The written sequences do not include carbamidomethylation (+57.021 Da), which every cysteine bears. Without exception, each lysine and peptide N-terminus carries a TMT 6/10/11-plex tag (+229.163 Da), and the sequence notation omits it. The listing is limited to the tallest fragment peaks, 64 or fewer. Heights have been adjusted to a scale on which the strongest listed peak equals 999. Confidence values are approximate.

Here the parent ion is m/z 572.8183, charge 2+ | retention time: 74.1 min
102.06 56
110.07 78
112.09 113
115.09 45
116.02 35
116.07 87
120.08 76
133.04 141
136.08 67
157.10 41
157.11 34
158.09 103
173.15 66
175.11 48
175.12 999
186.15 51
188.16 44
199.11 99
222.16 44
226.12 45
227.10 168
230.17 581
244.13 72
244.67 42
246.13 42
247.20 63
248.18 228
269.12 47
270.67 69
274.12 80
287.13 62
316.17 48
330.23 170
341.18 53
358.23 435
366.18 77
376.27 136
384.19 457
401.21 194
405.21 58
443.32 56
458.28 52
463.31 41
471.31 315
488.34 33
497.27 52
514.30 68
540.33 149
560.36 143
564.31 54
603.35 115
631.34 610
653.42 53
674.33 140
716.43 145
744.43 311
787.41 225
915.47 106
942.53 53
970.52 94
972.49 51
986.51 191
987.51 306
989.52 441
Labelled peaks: 102.06 [imm(E)]; 112.09 [imm(R-NH3)]; 133.04 [imm(C(cam))]; 157.11 [y1-H2O]; 158.09 [y1-NH3]; 175.12 [y1]; 199.11 [internal PE-CO]; 227.10 [internal PE]; 230.17 [intact tag]; 246.13 [internal IC-CO]; 274.12 [internal IC]; 287.13 [y2-NH3]; 330.23 [a1]; 358.23 [b1]; 384.19 [y3-NH3]; 401.21 [y3]; 443.32 [a2]; 471.31 [b2]; 497.27 [y4-NH3]; 514.30 [y4]; 564.31 [precursor-NH3++]; 603.35 [a3]; 631.34 [b3]; 674.33 [y5]; 716.43 [a4]; 744.43 [b4]; 787.41 [y6]; 942.53 [a6]; 970.52 [b6]
Matches:
#1 QICLPER	0.99
Formula: C46[13C]4H86N13[15N]O14S | Monoisotopic mass: 1143.6273 Da | Residues the ladder does not order: P5-E6

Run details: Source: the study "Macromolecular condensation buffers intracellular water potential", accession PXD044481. Sample: Mus musculus. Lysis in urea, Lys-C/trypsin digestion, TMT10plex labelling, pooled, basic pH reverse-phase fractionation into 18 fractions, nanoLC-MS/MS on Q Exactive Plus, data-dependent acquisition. Experimental condition: material: primary lung fibroblasts; tmt channels: control, hypoosmotic, hyperosmotic, low temperature, high temperature (duplicates) mixed in one run. Proteins were digested with trypsin. The spectra were recorded with HCD fragmentation.